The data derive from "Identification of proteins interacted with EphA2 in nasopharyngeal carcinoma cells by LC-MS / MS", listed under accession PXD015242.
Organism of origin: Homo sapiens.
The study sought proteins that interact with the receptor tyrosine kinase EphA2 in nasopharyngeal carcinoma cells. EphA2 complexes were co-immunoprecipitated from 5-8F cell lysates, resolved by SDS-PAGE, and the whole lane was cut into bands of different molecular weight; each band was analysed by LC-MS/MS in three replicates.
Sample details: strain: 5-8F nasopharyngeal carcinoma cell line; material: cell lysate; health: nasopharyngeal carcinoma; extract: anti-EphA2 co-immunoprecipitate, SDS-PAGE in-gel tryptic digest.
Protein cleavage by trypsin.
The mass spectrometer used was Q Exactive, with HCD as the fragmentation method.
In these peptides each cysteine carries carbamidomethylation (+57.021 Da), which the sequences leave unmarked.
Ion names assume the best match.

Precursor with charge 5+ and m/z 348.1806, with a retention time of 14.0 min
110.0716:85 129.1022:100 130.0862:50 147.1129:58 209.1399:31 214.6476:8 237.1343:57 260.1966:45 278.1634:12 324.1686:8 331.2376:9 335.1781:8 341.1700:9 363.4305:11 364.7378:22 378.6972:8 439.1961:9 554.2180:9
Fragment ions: 147.1129 [y1+ +K]; 260.1966 [y2+ +L]; 331.2376 [y3+ +A]; 214.6476 [y4++ +P]; 237.1343 [b2+ +HV]; 324.1686 [b3+ +S]; 439.1961 [b4+ +D]; 554.2180 [b5+ +D]; 129.1022 [y1-H2O+]; 130.0862 [y1-NH3+]; 209.1399 [a2+]; 110.0716 [imm H]
Proposed sequence: HVSDDM[Oxidation]KTHKNPALK
Estimated probability: 99%
Lower-ranked matches: none found
PTMs: oxidation on M6
Chemical formula: C73H121N23O24S
Share of listed intensity explained: 87%
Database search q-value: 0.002
Source protein: Adenylyl cyclase-associated protein 1 (CAP1, Q01518)
Taxon: Homo sapiens
Measured neutral mass: 1735.867 Da
Residues the ladder does not order: H1-V2, M6-N11